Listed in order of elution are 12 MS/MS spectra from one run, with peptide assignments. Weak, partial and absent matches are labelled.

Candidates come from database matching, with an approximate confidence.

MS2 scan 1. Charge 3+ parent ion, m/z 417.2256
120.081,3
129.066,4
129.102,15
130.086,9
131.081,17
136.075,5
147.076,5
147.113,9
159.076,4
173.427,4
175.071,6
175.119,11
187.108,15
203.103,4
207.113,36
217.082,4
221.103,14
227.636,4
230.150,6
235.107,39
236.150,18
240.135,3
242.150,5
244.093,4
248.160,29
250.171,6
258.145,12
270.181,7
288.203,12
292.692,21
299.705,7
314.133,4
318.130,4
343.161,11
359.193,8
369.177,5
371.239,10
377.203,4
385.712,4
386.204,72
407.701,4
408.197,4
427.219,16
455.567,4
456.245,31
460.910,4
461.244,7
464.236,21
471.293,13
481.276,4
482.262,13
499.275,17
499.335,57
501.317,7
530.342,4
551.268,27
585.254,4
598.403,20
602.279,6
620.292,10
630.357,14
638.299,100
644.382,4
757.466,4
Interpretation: AK[Carboxymethyl]QLISSSETK (75%)
Measured neutral mass: 1248.655 Da
Fragment ions: y(6) 638.30, b(3) 386.20, y(2) 248.16, y(5) 551.27, y(4) 464.24, y(1)-H2O 129.10, b(4)-NH3 482.26, b(2) 258.15, y(6)-H2O 620.29, y(1) 147.11, y(1)-NH3 130.09, y(3)-H2O 359.19, a(2) 230.15, b(3)-NH3 369.18, y(3) 377.20, b(4)-H2O 481.28, int. SET 318.13, b(2)-H2O 240.14

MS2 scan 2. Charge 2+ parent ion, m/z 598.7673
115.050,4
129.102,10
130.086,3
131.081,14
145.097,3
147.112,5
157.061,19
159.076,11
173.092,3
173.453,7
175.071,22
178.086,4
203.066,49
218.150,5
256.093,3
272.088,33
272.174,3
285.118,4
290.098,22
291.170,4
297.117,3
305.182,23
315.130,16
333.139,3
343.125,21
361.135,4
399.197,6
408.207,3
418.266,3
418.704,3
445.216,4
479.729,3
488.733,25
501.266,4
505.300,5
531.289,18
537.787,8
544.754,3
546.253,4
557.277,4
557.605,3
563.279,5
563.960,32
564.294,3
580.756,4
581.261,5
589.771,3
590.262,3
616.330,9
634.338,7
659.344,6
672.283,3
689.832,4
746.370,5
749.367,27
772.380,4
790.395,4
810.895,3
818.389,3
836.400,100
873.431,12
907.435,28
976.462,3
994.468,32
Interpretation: SDSASDT[Formyl]SISAK (75%); alternatively SDSASDTS[Formyl]ISAK (15%)
Too few site-determining ions to place the modification firmly.
Measured neutral mass: 1195.520 Da
Fragment ions (top candidate): y(8) 836.40, b(2) 203.07, b(3)-H2O 272.09, y(10) 994.47, y(9) 907.44, y(7) 749.37, y(10)-H2O^2 488.73, y(3) 305.18, a(2) 175.07, b(3) 290.10, b(4)-H2O 343.13, int. SA-CO 131.08, int. SA 159.08, y(1)-H2O 129.10, y(6)-H2O 616.33, y(6) 634.34, y(1) 147.11, y(5) 505.30, y(2) 218.15, b(4) 361.14, y(9)-H2O^2 445.22, y(4) 418.27, y(10)-H2O 976.46, y(1)-NH3 130.09, y(8)^2 418.70, y(8)-H2O 818.39, a(4) 333.14

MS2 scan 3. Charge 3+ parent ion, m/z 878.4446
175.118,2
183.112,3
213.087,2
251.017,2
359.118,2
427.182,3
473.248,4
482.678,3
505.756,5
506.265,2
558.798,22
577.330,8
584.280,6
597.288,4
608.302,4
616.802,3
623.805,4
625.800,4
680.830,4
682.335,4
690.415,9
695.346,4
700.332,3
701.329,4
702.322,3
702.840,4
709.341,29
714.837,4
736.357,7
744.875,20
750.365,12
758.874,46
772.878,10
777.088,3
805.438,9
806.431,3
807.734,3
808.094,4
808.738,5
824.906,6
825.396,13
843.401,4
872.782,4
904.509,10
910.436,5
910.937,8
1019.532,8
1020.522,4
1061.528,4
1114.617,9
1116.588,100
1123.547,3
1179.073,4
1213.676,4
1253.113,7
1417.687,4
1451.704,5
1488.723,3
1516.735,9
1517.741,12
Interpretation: KFEIGREDEAANGVPDVDISITTR isolated at M+1 (90%)
Calculated monoisotopic mass: 2631.3140 Da; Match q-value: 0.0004; Measured neutral mass: 2632.312 Da (M+1 peak); Order taken from the database: K1-A11, S20-T22
Fragment ions: y(10) 1116.59, b(14)^2 758.87, b(13)^2 709.34, y(10)^2 558.80, b(14) iso1 1517.74, b(14)-NH3^2 750.37, y(8) 904.51, y(6) 690.42, b(14) 1516.74, y(7) 805.44, y(9) 1019.53, y(5) 577.33, b(11)^2 623.81, b(12)^2 680.83, b(22)^2 1179.07, int. PDVD 427.18, b(13)-H2O^2 700.33, int. PD 213.09, y(1) 175.12

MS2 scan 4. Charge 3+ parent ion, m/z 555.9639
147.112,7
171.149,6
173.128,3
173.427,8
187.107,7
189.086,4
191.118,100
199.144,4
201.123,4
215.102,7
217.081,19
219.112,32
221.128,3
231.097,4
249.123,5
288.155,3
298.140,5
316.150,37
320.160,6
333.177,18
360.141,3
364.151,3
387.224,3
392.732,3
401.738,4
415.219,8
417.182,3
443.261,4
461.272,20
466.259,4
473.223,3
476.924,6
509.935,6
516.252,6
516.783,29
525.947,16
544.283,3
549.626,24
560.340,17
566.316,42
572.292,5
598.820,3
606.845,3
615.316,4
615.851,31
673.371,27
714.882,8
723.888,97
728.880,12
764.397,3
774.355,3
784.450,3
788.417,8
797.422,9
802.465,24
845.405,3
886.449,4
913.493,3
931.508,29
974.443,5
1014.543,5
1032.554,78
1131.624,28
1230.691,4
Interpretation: AFTDVVTEELVKGEK isolated at M+1 (99%)
Calculated monoisotopic mass: 1663.8669 Da; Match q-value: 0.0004; Measured neutral mass: 1664.870 Da (M+1 peak); Order taken from the database: E9-L10, G13-E14
Fragment ions: a(2) 191.12, y(13)^2 723.89, y(9) 1032.55, y(10)^2 566.32, y(3)-NH3 316.15, b(2) 219.11, y(11)^2 615.85, y(8) 931.51, y(9)^2 516.78, y(10) 1131.62, y(12)^2 673.37, y(7) 802.47, precursor-H2O^3 549.63, y(4) 461.27, int. TD 217.08, y(3) 333.18, y(5) 560.34, y(14)^2 797.42, y(13)-H2O^2 714.88, int. TDVV 415.22, y(14)-H2O^2 788.42, int. DV 215.10, int. DV-CO 187.11, y(1) 147.11, b(3) 320.16, int. VV-CO 171.15, b(9)-H2O 974.44, y(9)-H2O 1014.54, int. FT 249.12, b(6)-H2O 615.32, y(7)^2 401.74, int. TE 231.10, y(8)^2 466.26, y(4)-H2O 443.26, int. VT 201.12, int. VV 199.14, int. TD-CO 189.09, y(11) 1230.69, int. FT-CO 221.13, int. TEE 360.14, y(8)-H2O 913.49, y(11)-H2O^2 606.85, y(7)-H2O 784.45, b(8)-H2O 845.41, int. FTD 364.15, y(7)-H2O^2 392.73, int. VT-CO 173.13, int. TEEL 473.22

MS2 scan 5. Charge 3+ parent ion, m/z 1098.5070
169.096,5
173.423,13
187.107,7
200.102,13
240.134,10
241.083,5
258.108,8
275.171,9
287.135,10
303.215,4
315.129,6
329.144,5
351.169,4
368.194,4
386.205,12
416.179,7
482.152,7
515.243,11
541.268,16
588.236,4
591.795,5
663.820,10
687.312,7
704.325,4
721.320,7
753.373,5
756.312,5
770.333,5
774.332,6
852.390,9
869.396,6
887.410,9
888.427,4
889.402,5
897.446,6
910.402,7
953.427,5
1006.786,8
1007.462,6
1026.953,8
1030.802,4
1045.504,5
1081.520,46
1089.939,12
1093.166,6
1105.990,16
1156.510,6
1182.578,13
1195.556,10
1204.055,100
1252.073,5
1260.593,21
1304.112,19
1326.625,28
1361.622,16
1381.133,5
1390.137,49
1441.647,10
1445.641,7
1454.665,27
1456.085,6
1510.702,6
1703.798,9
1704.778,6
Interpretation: VSAQEGN[Deamidated]SLPVSAFSDYVDGSTPSGSSAYEKR (98%)
Calculated monoisotopic mass: 3292.5008 Da; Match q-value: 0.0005; Measured neutral mass: 3292.499 Da; Order taken from the database: V1-S2, A3-Q4, P10-V11, S12-A13, S15-D16, Y17-V18, G20-S21, P23-S24, G25-E30, K31-R32
Fragment ions: y(23)^2 1204.06, y(27)^2 1390.14, y(10) 1081.52, y(13) 1326.63, y(28)^2 1454.67, y(24)^2 1260.59, y(25)^2 1304.11, y(21)^2 1105.99, y(10)^2 541.27, y(26)^2 1361.62, y(11) 1182.58, int. AQ 200.10, b(4) 386.21, b(5) 515.24, y(14) 1441.65, b(3)-H2O 240.13, y(23)-NH3^2 1195.56, y(13)^2 663.82, int. SAQ 287.14, y(16) 1703.80, y(16)^2 852.39, b(9) 887.41, y(19)^2 1026.95, int. QE 258.11, y(14)^2 721.32, y(28)-H2O^2 1445.64, int. SAQE 416.18, b(2) 187.11, b(8) 774.33, b(9)-H2O 869.40, y(8) 897.45, int. QEG 315.13, y(24)-NH3^2 1252.07, y(18)^2 953.43, y(11)^2 591.80, b(2)-H2O 169.10, y(27)-H2O^2 1381.13, b(8)-H2O 756.31, int. AQE 329.14, y(2) 303.22, b(4)-H2O 368.19

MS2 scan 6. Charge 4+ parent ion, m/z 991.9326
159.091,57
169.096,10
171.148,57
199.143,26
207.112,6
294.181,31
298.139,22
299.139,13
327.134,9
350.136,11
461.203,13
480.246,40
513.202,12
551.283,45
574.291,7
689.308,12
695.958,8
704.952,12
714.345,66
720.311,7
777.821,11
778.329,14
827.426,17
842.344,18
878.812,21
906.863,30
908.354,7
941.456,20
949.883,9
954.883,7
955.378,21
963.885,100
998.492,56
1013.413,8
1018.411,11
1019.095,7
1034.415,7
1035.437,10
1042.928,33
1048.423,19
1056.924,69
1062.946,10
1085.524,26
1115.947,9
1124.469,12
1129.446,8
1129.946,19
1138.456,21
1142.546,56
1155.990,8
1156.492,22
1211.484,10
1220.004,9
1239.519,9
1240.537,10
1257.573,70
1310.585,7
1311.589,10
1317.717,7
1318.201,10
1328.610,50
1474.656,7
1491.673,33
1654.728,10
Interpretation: VVAAEMLDRDRYDDDEDNWYYADGSGNIYAGEFK isolated at M+2 (85%)
Calculated monoisotopic mass: 3961.7013 Da; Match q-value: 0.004; Measured neutral mass: 3963.701 Da (M+2 peak); Order taken from the database: A3-E16, D17-W19, G26-N27, G31-E32, F33-K34
Fragment ions: y(12) 1257.57, y(6) 714.35, immonium W 159.09, a(2) 171.15, y(9) 998.49, y(11) 1142.55, y(13) 1328.61, y(5) 551.28, y(4) 480.25, y(14) 1491.67, y(2) 294.18, b(2) 199.14, y(10) 1085.52, y(7) 827.43, int. YY-CO 299.14, int. YAD 350.14, y(18)^2 1035.44, y(15) 1654.73, y(13)-NH3 1311.59, y(12)-NH3 1240.54, int. YY 327.13, y(14)-NH3 1474.66

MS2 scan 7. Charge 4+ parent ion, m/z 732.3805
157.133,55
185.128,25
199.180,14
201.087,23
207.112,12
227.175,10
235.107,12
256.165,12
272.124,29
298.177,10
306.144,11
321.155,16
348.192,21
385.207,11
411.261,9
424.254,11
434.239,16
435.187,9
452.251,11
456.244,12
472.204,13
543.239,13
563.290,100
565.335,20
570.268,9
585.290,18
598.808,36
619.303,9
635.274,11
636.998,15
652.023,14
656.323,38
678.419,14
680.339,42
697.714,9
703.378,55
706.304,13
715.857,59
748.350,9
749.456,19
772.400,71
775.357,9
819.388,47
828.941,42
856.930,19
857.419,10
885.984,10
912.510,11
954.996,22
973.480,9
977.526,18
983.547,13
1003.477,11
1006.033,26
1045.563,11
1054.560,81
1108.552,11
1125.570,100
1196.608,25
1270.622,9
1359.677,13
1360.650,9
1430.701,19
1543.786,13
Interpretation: AIAEAEAYPGPSLIIAYAPC[+58.0055]INHGIK[+58.0055]K (30%); alternatively AIAEAEAYPGPSLIIAYAPC[+58.0055]INHGIKK[+58.0055] (5%)
Too few site-determining ions to place the modification firmly.
Measured neutral mass: 2925.493 Da
Fragment ions (top candidate): y(9) 1125.57, y(9)^2 563.29, y(19)^2 1054.56, y(13)^2 772.40, y(12)^2 715.86, a(2) 157.13, y(19)^3 703.38, b(8) 819.39, y(11)^2 680.34, y(14)^2 828.94, b(7) 656.32, y(10)^2 598.81, int. AEA 272.12, y(18)^2 1006.03, b(2) 185.13, y(10) 1196.61, int. AE 201.09, int. IAY 348.19, int. PGPSLI 565.34, y(12) 1430.70, y(17)^2 977.53, b(6) 585.29, y(17)^3 652.02, int. LI-CO 199.18, y(11) 1359.68, y(13) 1543.79, b(5) 456.24, int. AY 235.11, b(3) 256.17, int. AY-CO 207.11, int. AYA 306.14, b(4) 385.21, int. PGPSL 452.25, y(19)-H2O^2 1045.56, y(9)-NH3 1108.55, int. PSL 298.18, int. LI 227.18, int. PSLI 411.26, b(13) 1270.62, int. AEAY 435.19

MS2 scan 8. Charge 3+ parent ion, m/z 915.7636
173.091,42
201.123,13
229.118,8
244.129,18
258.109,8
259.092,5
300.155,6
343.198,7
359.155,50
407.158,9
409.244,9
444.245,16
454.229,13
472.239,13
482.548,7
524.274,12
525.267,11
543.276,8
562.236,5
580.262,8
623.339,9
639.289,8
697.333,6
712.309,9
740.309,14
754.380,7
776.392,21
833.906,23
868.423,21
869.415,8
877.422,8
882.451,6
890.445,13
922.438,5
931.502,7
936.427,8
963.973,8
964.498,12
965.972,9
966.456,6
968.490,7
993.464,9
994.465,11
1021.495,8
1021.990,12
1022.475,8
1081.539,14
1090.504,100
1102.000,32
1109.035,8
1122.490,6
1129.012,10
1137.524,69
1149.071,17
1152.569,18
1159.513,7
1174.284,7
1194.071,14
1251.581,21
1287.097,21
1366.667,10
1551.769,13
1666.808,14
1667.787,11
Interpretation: TAADIAC[+58.0055]DFLN[+0.9840]GKDVANVNMVDYVK (90%)
Measured neutral mass: 2744.269 Da
Fragment ions: y(20)^2 1137.52, b(4) 359.16, b(2) 173.09, y(19)^2 1102.00, y(15)^2 833.91, y(23)^2 1287.10, y(22)^2 1251.58, y(7) 868.42, y(14)^2 776.39, y(10) 1152.57, b(3) 244.13, a(5) 444.25, y(21)^2 1194.07, y(15) 1666.81, y(9) 1081.54, b(5)-H2O 454.23, b(5) 472.24, y(16)^2 890.45, y(14) 1551.77, int. DI-CO 201.12, y(4) 524.27, y(18)^2 iso1 1021.99, b(6)-H2O 525.27, y(20)-NH3^2 1129.01, y(12) 1366.67, y(5) 623.34, y(3) 409.24, b(6) 543.28, int. AAD 258.11, y(17)^2 963.97, y(18)^2 1021.50, int. DI 229.12, y(6) 754.38, int. KDV 343.20, int. ADI 300.16

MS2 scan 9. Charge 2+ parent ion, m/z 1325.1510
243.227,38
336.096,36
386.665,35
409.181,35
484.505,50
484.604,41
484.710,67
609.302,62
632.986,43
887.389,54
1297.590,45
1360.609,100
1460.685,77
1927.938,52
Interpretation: AFLGGLYEGPAIVGSSLEYDSIM[Oxidation]SR isolated at M+1 (60%)
Measured neutral mass: 2648.287 Da (M+1 peak)
Fragment ions: y(12) 1360.61, y(5) 609.30, y(7) 887.39, y(3) 409.18

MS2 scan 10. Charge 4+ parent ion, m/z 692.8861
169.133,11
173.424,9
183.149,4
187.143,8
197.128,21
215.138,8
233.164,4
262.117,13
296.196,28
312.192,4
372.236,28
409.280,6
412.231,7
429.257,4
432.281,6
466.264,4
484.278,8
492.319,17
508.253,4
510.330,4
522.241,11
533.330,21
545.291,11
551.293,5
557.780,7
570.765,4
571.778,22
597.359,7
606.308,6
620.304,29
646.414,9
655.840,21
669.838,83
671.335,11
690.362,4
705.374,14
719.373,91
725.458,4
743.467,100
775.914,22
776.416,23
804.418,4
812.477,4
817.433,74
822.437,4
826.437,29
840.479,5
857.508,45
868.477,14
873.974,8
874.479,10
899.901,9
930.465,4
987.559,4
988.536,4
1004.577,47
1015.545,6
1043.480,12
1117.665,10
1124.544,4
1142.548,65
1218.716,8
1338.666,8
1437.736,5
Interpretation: GVVDHYK[Carboxymethyl]GEVPVVITIFNPLTTAIK (70%)
Measured neutral mass: 2767.515 Da
Fragment ions: y(7) 743.47, b(13)^2 719.37, b(12)^2 669.84, b(15)-H2O^2 817.43, b(10) 1142.55, y(9) 1004.58, y(8) 857.51, b(15)^2 826.44, b(11)^2 620.30, int. VPV 296.20, y(7)^2 372.24, b(14)^2 iso1 776.42, b(14)^2 775.91, b(10)^2 571.78, y(5) 533.33, int. VP 197.13, int. FN 262.12, b(9) 1043.48, int. VP-CO 169.13, b(9)^2 522.24, y(10) 1117.67, b(16)-H2O^2 iso1 874.48, y(6) 646.41, b(16)-H2O^2 873.97, y(11) 1218.72, int. PLTTA 484.28, int. IT 215.14, b(12) 1338.67, int. IT-CO 187.14, int. PLTTAI 597.36, y(4) 432.28, int. PVVI 409.28, b(13) 1437.74, b(15)^3 551.29, y(8)-NH3 840.48, y(9)-NH3 987.56, int. PVVIT 510.33, b(10)-H2O 1124.54, int. PLT 312.19, y(8)^2 429.26, b(5) 508.25, y(7)-H2O 725.46

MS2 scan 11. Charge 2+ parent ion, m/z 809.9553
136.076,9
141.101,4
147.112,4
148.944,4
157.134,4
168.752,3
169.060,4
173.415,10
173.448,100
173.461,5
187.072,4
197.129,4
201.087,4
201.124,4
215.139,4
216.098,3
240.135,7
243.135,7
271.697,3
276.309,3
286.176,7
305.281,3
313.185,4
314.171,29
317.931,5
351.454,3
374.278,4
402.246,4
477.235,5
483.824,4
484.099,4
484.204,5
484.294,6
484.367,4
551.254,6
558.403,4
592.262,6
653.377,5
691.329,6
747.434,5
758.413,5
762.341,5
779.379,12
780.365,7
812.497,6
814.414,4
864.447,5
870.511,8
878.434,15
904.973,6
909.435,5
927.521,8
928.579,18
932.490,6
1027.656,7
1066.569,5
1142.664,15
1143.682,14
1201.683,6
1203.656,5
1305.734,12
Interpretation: [Formyl]-TALYDVADAIALVKK (85%)
Calculated monoisotopic mass: 1617.8978 Da; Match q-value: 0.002; Measured neutral mass: 1617.896 Da; Order taken from the database: T1-A2, A7-I10, A11-L12, V13-K14
Fragment ions: b(3) 314.17, y(9) 928.58, y(11) 1142.66, y(12) 1305.73, immonium Y 136.08, a(3) 286.18, y(10) 1027.66, b(6) 691.33, b(5) 592.26, b(4) 477.24, y(12)^2 653.38, y(5) 558.40, y(1) 147.11, y(3) 374.28, b(2) 201.09

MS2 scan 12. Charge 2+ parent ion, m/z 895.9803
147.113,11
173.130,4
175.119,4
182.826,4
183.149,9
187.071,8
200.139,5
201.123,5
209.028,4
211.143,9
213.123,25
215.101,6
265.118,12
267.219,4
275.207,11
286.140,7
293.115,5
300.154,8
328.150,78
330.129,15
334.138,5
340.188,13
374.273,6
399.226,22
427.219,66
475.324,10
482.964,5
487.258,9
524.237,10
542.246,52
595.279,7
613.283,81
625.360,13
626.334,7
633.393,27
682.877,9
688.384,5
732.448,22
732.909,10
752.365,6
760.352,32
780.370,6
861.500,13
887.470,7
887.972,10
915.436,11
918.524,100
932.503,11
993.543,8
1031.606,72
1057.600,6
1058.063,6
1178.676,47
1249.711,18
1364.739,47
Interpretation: [Formyl]-LADVDAFLGEVGTTVKK (90%)
Calculated monoisotopic mass: 1789.9462 Da; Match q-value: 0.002; Measured neutral mass: 1789.946 Da; Order taken from the database: L1-A2, E10-V11, G12-T13
Fragment ions: y(9) 918.52, b(6) 613.28, b(3) 328.15, y(10) 1031.61, b(4) 427.22, b(5) 542.25, y(11) 1178.68, y(13) 1364.74, b(7) 760.35, y(6) 633.39, b(2) 213.12, a(4) 399.23, y(12) 1249.71, int. DVD 330.13, y(12)^2 625.36, y(8) 861.50, y(2) 275.21, y(1) 147.11, b(5)-H2O 524.24, y(4) 475.32, precursor-NH3^2 iso1 887.97, y(13)^2 682.88, a(3) 300.15, int. AD 187.07, b(6)-H2O 595.28, int. ADV 286.14, precursor-NH3^2 887.47, y(3) 374.27, int. DV 215.10, int. DAF 334.14, int. TV 201.12, int. TV-CO 173.13

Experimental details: Study of urolithin metabolism by gut Enterocloster species. Cultures of E. asparagiformis, E. citroniae and E. pacaense were treated with urolithin M6 or DMSO vehicle, and untargeted proteomics was used to find proteins induced by the urolithin, leading to a 10-hydroxy urolithin dehydroxylase operon (uxd). Sample details: material: cell lysate; treatment: vehicle (DMSO); time: 4 h. Digestion: trypsin. Acquisition was done on Orbitrap Fusion.